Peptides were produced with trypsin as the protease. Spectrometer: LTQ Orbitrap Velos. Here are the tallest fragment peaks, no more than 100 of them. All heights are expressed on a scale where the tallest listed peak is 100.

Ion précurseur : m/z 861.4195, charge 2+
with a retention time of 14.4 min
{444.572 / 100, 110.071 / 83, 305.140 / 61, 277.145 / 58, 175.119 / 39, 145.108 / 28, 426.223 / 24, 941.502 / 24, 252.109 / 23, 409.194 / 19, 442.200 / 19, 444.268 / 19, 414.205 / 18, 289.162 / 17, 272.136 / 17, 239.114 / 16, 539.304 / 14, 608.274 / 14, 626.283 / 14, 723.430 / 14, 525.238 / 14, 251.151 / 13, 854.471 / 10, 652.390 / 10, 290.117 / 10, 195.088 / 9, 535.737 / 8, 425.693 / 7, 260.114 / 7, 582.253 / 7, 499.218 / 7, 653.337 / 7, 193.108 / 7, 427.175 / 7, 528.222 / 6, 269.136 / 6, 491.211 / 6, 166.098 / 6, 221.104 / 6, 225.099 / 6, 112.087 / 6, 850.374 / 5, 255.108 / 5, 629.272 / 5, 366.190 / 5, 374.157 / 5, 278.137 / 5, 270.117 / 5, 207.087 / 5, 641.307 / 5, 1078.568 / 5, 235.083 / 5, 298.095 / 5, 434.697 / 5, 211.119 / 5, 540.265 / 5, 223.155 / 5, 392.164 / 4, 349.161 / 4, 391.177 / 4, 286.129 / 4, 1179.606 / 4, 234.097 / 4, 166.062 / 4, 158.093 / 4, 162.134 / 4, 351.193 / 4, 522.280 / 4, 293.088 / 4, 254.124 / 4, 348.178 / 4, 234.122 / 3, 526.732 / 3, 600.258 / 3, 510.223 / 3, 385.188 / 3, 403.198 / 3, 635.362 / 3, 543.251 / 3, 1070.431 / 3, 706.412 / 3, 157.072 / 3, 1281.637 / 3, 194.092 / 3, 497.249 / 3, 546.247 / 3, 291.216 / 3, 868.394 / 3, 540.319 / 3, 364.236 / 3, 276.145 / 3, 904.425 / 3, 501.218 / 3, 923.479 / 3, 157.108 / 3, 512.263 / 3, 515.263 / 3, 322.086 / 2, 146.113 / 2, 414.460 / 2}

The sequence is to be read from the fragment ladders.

The precursor at m/z 861.4195 with charge 2+ has a neutral mass of 1720.824 Da.

y ladder, starting at 19.018 for water plus a proton, read from the C-terminus:
y1 175.119: +156.101 = R
y2 289.162: +114.043 = N
y3 426.223: +137.061 = H
y4 539.304: +113.081 = L/I
y5 652.390: +113.086 = L/I
y6 723.430: +71.040 = A
y7 854.471: +131.041 = M
y8 941.502: +87.031 = S
y9 1078.568: +137.066 = H
y10 1179.606: +101.038 = T
The gap from the last y ion to the whole peptide (MH+) is 542.23, which corresponds to an unassigned stretch

Starting from a proton (1.007), the b series reads from the N-terminus:
b1 305.140: +304.133 = C(+57.02) with the terminal +144.10
b2 442.200: +137.060 = H
b3 543.251: +101.051 = T
b? 868.394: +325.143 = an unassigned stretch

So the match is (itraq4)-C(cam)HTTHSMALIHNR, and its mass works out to 1720.837 Da. These steps cannot tell L from I.

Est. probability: 0.99
Annotation: 110.071 is H immonium | 305.140 is b1 | 277.145 is a1 | 175.119 is y1 | 145.108 is cleaved tag | 426.223 is y3 | 941.502 is y8 | 252.109 is internal HN | 409.194 is y3-17 | 442.200 is b2 | 414.205 is a2 | 289.162 is y2 | 272.136 is y2-17 | 239.114 is internal HT | 539.304 is y4 | 626.283 is b4-18 | 723.430 is y6 | 525.238 is b3-18 | 251.151 is internal IH | 854.471 is y7 | 652.390 is y5 | 290.117 is internal SMA | 535.737 is b8^2+ | 425.693 is b6-18^2+ | 427.175 is internal HSMA | 491.211 is b7-18^2+ | 221.104 is internal HT-18 | 225.099 is internal HS | 112.087 is R-17 immonium | 850.374 is b6-18 | 207.087 is internal HS-18 | 1078.568 is y9 | 434.697 is b6^2+ | 211.119 is internal HT-28 | 223.155 is internal IH-28 | 1179.606 is y10 | 158.093 is y1-17 | 522.280 is y4-17 | 526.732 is b8-18^2+ | 403.198 is internal SMAL | 635.362 is y5-17 | 543.251 is b3 | 868.394 is b6 | 364.236 is internal LIH | 157.108 is y1-18 | 146.113 is cleaved tag iso1